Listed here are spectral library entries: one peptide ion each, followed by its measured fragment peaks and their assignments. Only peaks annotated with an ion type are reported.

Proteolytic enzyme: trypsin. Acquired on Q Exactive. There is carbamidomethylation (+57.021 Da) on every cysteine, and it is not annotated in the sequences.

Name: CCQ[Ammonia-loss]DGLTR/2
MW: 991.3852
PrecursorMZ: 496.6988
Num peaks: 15
133.043 213 a1+
158.092 86 y1-NH3+
175.119 549 y1+
227.066 59 int. Q[Ammonia-loss]D
259.140 203 y2-NH3+
276.167 629 y2+
321.069 97 b2+
389.251 167 y3+
429.247 57 y4-NH3+
432.102 69 b3+
446.272 999 y4+
543.291 86 y5-H2O+
561.299 726 y5+
654.320 133 y6-H2O+
672.331 446 y6+
How sure: probable

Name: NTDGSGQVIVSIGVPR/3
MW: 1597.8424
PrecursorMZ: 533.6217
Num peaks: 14
175.119 120 y1+
188.103 133 a2+
216.098 190 b2+
255.145 333 y2-NH3+
272.172 203 y2+
428.262 999 y4+
541.343 180 y5+
628.378 875 y6+
642.250 122 b7-H2O+
660.260 221 b7+
727.446 897 y7+
742.302 154 b8-NH3+
759.329 220 b8+
840.530 207 y8+
How sure: secure